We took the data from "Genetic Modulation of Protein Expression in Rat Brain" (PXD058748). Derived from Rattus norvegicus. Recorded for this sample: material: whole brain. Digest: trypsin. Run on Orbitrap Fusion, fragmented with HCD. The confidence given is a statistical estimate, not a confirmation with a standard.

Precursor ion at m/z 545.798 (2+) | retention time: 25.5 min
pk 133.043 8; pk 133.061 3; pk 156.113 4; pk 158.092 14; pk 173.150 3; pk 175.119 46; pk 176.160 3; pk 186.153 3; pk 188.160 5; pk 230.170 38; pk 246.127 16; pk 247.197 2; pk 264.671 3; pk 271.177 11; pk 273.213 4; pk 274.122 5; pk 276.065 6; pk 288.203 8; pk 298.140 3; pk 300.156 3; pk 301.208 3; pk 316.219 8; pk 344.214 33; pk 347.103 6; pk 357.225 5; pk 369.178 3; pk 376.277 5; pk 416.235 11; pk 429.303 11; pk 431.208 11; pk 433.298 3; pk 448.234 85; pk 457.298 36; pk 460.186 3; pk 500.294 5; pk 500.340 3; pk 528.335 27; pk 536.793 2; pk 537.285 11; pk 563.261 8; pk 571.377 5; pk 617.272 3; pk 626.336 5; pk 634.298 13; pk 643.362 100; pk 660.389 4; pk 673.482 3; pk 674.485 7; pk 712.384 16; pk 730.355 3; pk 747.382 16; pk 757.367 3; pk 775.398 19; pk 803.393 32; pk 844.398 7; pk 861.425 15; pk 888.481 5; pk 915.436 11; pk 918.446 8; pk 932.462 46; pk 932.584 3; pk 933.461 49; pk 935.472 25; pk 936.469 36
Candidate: [+229.1629]-NLADC[+57.0215]LR (secure, 99%)
Modified residues: a TMT 6/10/11-plex tag on the N-terminus and carbamidomethylation on C5 | Elemental formula: C42[13C]4H80N13[15N]O14S | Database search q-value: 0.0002 | Protein match: Proteasome subunit beta type-2 (Psmb2, P40307) | Protein positions: 87-93 | Neutral mass: 1089.581 Da | Order taken from the database: none
Peak labels: 175.119 is y1 | 288.203 is y2 | 448.234 is y3 | 563.261 is y4 | 634.298 is y5 | 747.382 is y6 | 344.214 is b1 | 457.298 is b2 | 528.335 is b3 | 643.362 is b4 | 803.393 is b5 | 158.092 is y1-NH3 | 271.177 is y2-NH3 | 431.208 is y3-NH3 | 617.272 is y5-NH3 | 730.355 is y6-NH3 | 626.336 is b4-NH3 | 316.219 is a1 | 429.303 is a2 | 500.340 is a3 | 775.398 is a5 | 536.793 is precursor-H2O++ | 537.285 is precursor-NH3++ | 246.127 is int(C[+57.0215]L-CO) | 274.122 is int(C[+57.0215]L) | 276.065 is int(DC[+57.0215]) | 300.156 is int(LAD) | 347.103 is int(ADC[+57.0215]) | 460.186 is int(LADC[+57.0215]) | 133.043 is imm C(cam) | 230.170 is cleaved tag